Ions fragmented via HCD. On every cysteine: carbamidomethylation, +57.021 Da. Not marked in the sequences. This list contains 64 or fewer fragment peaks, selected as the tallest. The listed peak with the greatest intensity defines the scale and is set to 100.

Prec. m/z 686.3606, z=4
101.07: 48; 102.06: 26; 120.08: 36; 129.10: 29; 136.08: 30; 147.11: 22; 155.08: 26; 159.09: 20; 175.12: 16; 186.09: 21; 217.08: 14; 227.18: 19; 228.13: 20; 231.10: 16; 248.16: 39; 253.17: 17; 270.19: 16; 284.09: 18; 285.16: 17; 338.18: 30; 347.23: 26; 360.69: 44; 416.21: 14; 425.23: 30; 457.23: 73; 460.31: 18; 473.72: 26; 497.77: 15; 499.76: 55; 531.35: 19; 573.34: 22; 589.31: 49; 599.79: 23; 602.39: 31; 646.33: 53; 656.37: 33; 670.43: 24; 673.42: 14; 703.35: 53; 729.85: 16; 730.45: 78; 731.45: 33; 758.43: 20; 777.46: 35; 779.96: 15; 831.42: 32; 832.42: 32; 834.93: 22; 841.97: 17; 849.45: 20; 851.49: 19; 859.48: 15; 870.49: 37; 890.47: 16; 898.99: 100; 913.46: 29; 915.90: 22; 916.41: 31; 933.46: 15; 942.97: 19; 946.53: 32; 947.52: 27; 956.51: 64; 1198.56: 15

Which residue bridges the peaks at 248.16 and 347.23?
With a residue mass of 99.07, valine (V) matches the gap of 99.07.

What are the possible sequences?
LRDGFGGQDGGELRPLQSEGAAALVTK
Probability correct: 0.99
Other possibilities: none

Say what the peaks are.
101.07  imm(Q)
102.06  imm(E)
120.08  imm(F)
129.10  y1-H2O+
147.11  y1+
186.09  internal GQ
217.08  internal SE
248.16  y2+
253.17  b2-NH3+
270.19  b2+
347.23  y3+
416.21  b8++
460.31  y4+
473.72  b9++
531.35  y5+
589.31  b5+
602.39  y6+
646.33  b6+
673.42  y7+
703.35  b7+
729.85  b14++
730.45  y8+
777.46  y15++
831.42  b8+
832.42  b25+++
834.93  b16++
841.97  y16++
859.48  y9+
870.49  y17++
890.47  y18-NH3++
898.99  y18++
933.46  b18-H2O++
946.53  y10+
947.52  y19-H2O++
956.51  y19++

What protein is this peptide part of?
Prolyl hydroxylase EGLN2 (EGLN2, Q96KS0), residues 76 to 102.

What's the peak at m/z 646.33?
The peak at m/z 646.33 is the ion b6+, which here means the first 6 residues (LRDGFG), charge 1+.

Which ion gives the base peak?
m/z 898.99 = y18++; the last 18 residues (GGELRPLQSEGAAALVTK), charge 2+.

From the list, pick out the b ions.
b2, b5, b6, b7, b8, b9, b14, b16 and b25.